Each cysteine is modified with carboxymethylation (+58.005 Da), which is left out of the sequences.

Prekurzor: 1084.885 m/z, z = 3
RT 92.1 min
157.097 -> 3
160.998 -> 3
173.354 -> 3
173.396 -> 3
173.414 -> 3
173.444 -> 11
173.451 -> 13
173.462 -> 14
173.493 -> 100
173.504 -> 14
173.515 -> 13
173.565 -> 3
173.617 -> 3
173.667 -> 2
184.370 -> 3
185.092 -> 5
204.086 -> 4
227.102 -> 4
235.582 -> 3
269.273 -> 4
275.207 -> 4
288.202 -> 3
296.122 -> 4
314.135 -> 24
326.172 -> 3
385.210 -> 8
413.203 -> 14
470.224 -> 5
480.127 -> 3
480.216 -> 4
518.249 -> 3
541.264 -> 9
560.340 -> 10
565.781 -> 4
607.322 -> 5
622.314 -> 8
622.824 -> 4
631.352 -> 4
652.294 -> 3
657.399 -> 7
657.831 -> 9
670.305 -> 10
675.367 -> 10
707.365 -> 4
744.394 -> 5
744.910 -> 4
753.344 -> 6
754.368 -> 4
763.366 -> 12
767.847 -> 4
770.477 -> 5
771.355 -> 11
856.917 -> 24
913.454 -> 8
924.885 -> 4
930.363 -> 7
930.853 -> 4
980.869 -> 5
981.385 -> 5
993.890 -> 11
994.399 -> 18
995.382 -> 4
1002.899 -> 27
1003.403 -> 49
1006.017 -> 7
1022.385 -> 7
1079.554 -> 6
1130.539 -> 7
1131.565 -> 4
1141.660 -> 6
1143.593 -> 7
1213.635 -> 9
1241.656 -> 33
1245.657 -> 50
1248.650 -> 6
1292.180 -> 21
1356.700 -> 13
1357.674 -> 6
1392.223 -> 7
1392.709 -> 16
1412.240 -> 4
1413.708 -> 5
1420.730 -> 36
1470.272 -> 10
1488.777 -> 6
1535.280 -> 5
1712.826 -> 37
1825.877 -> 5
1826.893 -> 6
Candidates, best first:
1. SPEVGAETPVYLALLPSDAEGPHGQFVTDKK (prob. 90%)
Modifications: none
Cleavages seen: 14 of 30
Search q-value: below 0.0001
Measured neutral mass: 3251.633 Da
Order not fixed by the main ion series: S1-P2, P9-V10, L12-L14, P16-D18, A19-E20, G21-D29
Fragment ions: {"157.097": "a2", "185.092": "b2", "275.207": "y2", "296.122": "b3-H2O", "314.135": "b3", "326.172": "internal-PEV", "385.210": "a4", "413.203": "b4", "470.224": "b5", "541.264": "b6", "607.322": "y11^2", "652.294": "b7-H2O", "657.399": "internal-PVYLAL", "670.305": "b7", "707.365": "y13^2", "753.344": "b8-H2O", "771.355": "b8", "856.917": "y16^2", "913.454": "y17^2", "1130.539": "b11", "1143.593": "y21^2", "1213.635": "y11", "1241.656": "y23^2", "1292.180": "y24^2", "1356.700": "y25^2", "1392.223": "y26^2", "1413.708": "y13", "1420.730": "y27^2", "1470.272": "y28^2", "1712.826": "y16"}

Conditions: This one is from Sus scrofa. Proteolysis was carried out with trypsin. Tandem mass spectra were obtained on Orbitrap Fusion.